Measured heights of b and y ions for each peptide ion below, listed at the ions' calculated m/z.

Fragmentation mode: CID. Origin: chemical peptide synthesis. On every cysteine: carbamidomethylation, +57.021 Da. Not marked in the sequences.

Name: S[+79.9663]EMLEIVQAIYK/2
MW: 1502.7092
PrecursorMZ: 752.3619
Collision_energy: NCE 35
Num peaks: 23
297.048 7 b2
310.176 36 y2
417.758 2 y7^2
423.260 14 y3
428.089 57 b3
482.279 23 y8^2
494.297 30 y4
538.821 3 y9^2
541.173 22 b4
604.341 6 y10^2
622.356 57 y5
670.215 23 b5
721.424 100 y6
783.299 15 b6
834.508 81 y7
882.368 10 b7
963.551 87 y8
1010.426 8 b8
1076.635 57 y9
1081.464 8 b9
1194.548 22 b10
1207.676 8 y10
1357.611 6 b11

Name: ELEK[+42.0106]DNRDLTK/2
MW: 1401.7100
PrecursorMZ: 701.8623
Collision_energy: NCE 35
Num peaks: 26
243.134 2 b2
248.160 6 y2
329.158 2 b5^2
361.245 18 y3
372.177 30 b3
373.711 9 y6^2
386.180 3 b6^2
476.271 4 y4
516.278 20 y8^2
521.744 2 b8^2
542.282 1 b4
578.286 3 b9^2
580.799 16 y9^2
628.810 2 b10^2
632.373 5 y5
637.341 19 y10^2
657.309 13 b5
746.416 31 y6
861.442 10 y7
927.453 5 b7
1031.548 7 y8
1042.480 31 b8
1155.564 23 b9
1160.591 5 y9
1256.612 100 b10
1273.675 17 y10

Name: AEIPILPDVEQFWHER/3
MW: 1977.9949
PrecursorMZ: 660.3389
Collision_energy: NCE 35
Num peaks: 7
201.087 2 b2
314.171 4 b3
671.812 1 y10^2
728.354 1 y11^2
784.896 2 y12^2
833.423 100 y13^2
889.965 9 y14^2

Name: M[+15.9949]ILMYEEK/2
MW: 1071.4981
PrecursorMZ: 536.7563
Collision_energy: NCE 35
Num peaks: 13
261.127 22 b2
276.155 7 y2
374.211 27 b3
405.198 6 y3
406.697 2 y6^2
505.251 78 b4
568.261 23 y4
668.315 3 b5
699.302 51 y5
797.357 7 b6
812.386 100 y6
925.470 4 y7
926.400 4 b7

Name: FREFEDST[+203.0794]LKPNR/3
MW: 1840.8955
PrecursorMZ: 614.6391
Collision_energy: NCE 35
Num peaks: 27
175.119 6 y1
257.658 3 y4^2
304.177 7 b2
314.200 4 y5^2
355.169 2 b5^2
386.215 37 y3
412.682 4 b6^2
433.219 3 b3
456.198 8 b7^2
466.264 13 y6^2
509.780 60 y7^2
514.310 29 y4
567.293 22 y8^2
580.288 5 b4
608.262 5 b8^2
627.394 11 y5
631.815 1 y9^2
664.804 3 b9^2
705.349 4 y10^2
709.330 24 b5
728.851 3 b10^2
769.870 6 y11^2
777.378 2 b11^2
824.357 100 b6
847.921 2 y12^2
911.389 3 b7
931.521 6 y6

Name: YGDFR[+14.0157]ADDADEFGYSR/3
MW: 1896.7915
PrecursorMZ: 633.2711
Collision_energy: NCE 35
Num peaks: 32
221.092 3 b2
262.151 8 y2
315.156 7 y5^2
336.119 5 b3
420.188 4 b7^2
425.214 17 y3
437.190 2 y7^2
472.709 2 y8^2
477.701 12 b8^2
482.236 100 y4
483.187 18 b4
513.220 8 b9^2
530.223 1 y9^2
570.733 53 b10^2
629.304 25 y5
653.304 2 b5
708.789 44 b12^2
724.341 2 b6
737.299 9 b13^2
758.347 23 y6
781.847 13 y13^2
818.831 4 b14^2
839.368 28 b7
862.347 7 b15^2
867.871 10 y15^2
873.374 20 y7
944.411 6 y8
954.395 6 b8
1025.432 9 b9
1059.438 2 y9
1140.459 7 b10
1269.502 8 b11

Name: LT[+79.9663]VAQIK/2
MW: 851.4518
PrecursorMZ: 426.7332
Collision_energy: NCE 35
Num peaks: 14
147.113 7 y1
230.150 2 y4^2
260.197 12 y2
279.684 1 y5^2
295.105 36 b2
370.191 2 y6^2
388.255 12 y3
394.174 3 b3
459.293 70 y4
465.211 4 b4
558.361 100 y5
593.269 7 b5
706.354 2 b6
739.375 25 y6

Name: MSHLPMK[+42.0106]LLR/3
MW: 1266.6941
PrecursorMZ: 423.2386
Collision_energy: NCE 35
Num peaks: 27
175.119 7 y1
178.573 2 b3^2
201.147 5 y3^2
219.080 2 b2
235.115 1 b4^2
283.641 4 b5^2
286.200 14 y4^2
288.203 37 y2
349.162 9 b6^2
351.720 2 y5^2
356.139 4 b3
400.247 37 y6^2
401.287 100 y3
434.214 34 b7^2
456.789 7 y7^2
469.223 11 b4
490.756 22 b8^2
525.318 8 y8^2
547.298 4 b9^2
566.276 5 b5
568.834 47 y9^2
571.393 35 y4
697.316 5 b6
702.433 4 y5
799.486 4 y6
867.422 6 b7
980.506 1 b8

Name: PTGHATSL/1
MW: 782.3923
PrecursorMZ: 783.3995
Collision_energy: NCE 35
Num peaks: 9
256.129 1 b3
391.219 2 y4
393.188 34 b4
464.225 92 b5
528.278 17 y5
565.273 59 b6
585.299 33 y6
652.305 100 b7
686.347 12 y7

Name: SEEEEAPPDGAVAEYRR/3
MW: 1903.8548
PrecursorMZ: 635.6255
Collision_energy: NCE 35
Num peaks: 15
217.082 2 b2
346.124 3 b3
461.249 3 y8^2
475.167 4 b4
518.762 14 y9^2
567.289 4 y10^2
604.210 9 b5
615.815 100 y11^2
623.326 3 y4
651.333 36 y12^2
675.247 19 b6
715.855 18 y13^2
772.300 1 b7
780.376 15 y14^2
844.897 11 y15^2